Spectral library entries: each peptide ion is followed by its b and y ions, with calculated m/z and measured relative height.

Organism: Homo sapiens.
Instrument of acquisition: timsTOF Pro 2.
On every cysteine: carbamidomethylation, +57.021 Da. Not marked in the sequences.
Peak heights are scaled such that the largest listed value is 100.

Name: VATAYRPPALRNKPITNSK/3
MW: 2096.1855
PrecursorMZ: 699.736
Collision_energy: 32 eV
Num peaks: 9
281.663 7 y5 2+
562.320 100 y5
659.372 47 y6
662.362 57 b6
824.986 75 b15 2+
913.523 62 y16 2+
932.531 73 b17 2+
964.047 64 y17 2+
999.566 67 y18 2+

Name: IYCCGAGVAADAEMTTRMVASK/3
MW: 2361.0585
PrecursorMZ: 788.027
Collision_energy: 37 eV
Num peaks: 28
277.155 64 b2
305.182 32 y3
437.185 46 b3
597.216 41 b4
612.807 64 y11 2+
654.237 53 b5
670.321 50 y12 2+
705.839 52 y13 2+
725.275 37 b6
741.358 66 y14 2+
782.296 29 b7
790.892 100 y15 2+
792.440 32 y7
819.403 74 y16 2+
854.921 45 y17 2+
881.364 29 b8
883.432 55 y18 2+
893.487 43 y8
952.402 33 b9
963.448 87 y19 2+
1024.528 30 y9
1029.449 50 b19 2+
1043.463 86 y20 2+
1108.484 47 b21 2+
1124.995 28 y21 2+
1224.608 10 y11
1410.672 12 y13
1481.709 18 y14

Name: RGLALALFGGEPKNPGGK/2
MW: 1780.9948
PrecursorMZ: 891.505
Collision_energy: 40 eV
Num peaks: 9
358.208 69 y4
511.335 100 b5
697.399 67 y7
842.525 90 b8
899.546 25 b9
956.568 99 b10
1085.610 71 b11
1310.758 52 b13
1424.801 50 b14

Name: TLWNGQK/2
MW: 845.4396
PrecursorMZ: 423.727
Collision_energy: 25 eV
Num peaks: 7
275.171 27 y2
332.193 32 y3
401.218 19 b3
446.236 40 y4
515.261 36 b4
632.315 100 y5
745.399 44 y6

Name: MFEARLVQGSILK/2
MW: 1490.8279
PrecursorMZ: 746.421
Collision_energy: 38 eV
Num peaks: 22
260.197 57 y2
279.116 36 b2
373.281 18 y3
408.159 18 b3
460.313 28 y4
479.196 21 b4
517.334 43 y5
635.297 50 b5
645.393 39 y6
744.461 29 y7
748.381 45 b6
847.449 38 b7
857.545 25 y8
975.508 23 b8
1013.647 18 y9
1032.530 18 b9
1084.684 3 y10
1119.562 60 b10
1213.726 11 y11
1232.646 100 b11
1345.730 23 b12
1360.795 19 y12

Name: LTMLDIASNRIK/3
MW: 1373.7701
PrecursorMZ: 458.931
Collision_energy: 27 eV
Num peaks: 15
401.251 88 y7 2+
416.298 58 y3
459.264 75 b4
515.306 77 y9 2+
530.341 42 y4
574.291 52 b5
580.826 70 y10 2+
617.373 41 y5
631.350 70 y11 2+
687.375 60 b6
688.410 75 y6
801.494 71 y7
916.521 100 y8
1029.605 33 y9
1115.588 55 b10

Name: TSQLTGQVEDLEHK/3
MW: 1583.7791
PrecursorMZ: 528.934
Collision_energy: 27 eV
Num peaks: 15
284.172 74 y2
430.230 80 b4
526.298 45 y4
527.762 100 y9 2+
578.286 96 y10 2+
634.828 63 y11 2+
641.325 42 y5
698.857 56 y12 2+
716.357 68 b7
742.373 69 y13 2+
770.368 35 y6
815.426 41 b8
869.436 68 y7
1054.516 27 y9
1155.564 48 y10

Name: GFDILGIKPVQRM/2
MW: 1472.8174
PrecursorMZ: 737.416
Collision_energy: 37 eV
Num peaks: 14
320.124 61 b3
433.208 54 b4
434.218 28 y3
546.292 27 b5
603.314 58 b6
630.339 95 y5
716.398 43 b7
758.434 100 y6
871.518 67 y7
928.540 48 y8
941.545 35 b9
1041.624 36 y9
1154.708 21 y10
1269.735 10 y11

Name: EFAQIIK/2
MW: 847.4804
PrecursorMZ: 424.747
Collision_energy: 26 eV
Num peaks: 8
260.197 42 y2
277.118 24 b2
348.155 62 b3
373.281 52 y3
501.340 44 y4
572.377 100 y5
589.298 27 b5
719.445 24 y6

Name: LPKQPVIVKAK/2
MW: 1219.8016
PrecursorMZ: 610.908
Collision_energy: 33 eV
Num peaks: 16
339.239 42 b3
346.245 57 y3
445.313 29 y4
467.298 52 b4
558.397 31 y5
564.350 29 b5
657.466 32 y6
663.419 30 b6
754.519 100 y7
776.503 16 b7
875.571 60 b8
882.577 21 y8
1003.666 18 b9
1010.672 51 y9
1074.703 8 b10
1107.725 31 y10

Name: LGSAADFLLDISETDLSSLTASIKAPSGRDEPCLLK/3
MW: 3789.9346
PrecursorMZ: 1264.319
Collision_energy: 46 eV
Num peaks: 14
515.246 64 b6
671.843 74 y12 2+
759.407 87 y6
775.398 61 b8
888.483 54 b9
1003.509 27 b10
1065.565 76 y20 2+
1122.107 25 y21 2+
1230.144 38 y23 2+
1294.665 61 y24 2+
1332.668 46 b13
1394.724 100 y26 2+
1548.743 36 b15
1696.369 60 y31 2+

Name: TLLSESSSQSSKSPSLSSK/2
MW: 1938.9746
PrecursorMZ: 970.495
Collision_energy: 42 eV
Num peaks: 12
321.177 40 y3
328.223 65 b3
415.255 40 b4
434.261 100 y4
521.293 58 y5
618.346 71 y6
631.330 44 b6
705.378 51 y7
1007.537 29 y10
1107.516 7 b11
1222.627 56 y12
1235.611 7 b12

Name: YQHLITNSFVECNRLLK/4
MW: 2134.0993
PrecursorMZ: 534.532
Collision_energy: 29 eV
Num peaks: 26
260.197 54 y2
292.129 27 b2
328.182 50 b5 2+
402.231 43 y6 2+
429.188 80 b3
466.753 49 y7 2+
479.243 36 b8 2+
516.287 51 y8 2+
529.382 34 y4
542.272 100 b4
552.777 24 b9 2+
589.821 49 y9 2+
633.337 37 y10 2+
643.425 46 y5
655.356 26 b5
690.359 51 y11 2+
740.882 27 y12 2+
756.404 21 b6
803.456 29 y6
870.447 27 b7
932.498 18 y7
957.479 33 b8
1031.567 26 y8
1104.547 38 b9
1178.635 23 y9
1265.667 21 y10

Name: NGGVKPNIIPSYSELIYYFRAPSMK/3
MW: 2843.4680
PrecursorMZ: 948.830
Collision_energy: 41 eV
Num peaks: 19
229.093 14 b3
328.162 57 b4
447.264 100 b9 2+
456.257 62 b5
462.238 44 y4
533.275 39 y5
667.352 41 b7
780.436 39 b8
785.417 36 b15 2+
836.445 25 y7
893.520 17 b9
923.491 46 b17 2+
976.485 32 y16 2+
999.508 50 y8
1162.571 44 y9
1192.126 56 b21 2+
1195.117 64 y20 2+
1259.164 61 y21 2+
1284.168 23 b23 2+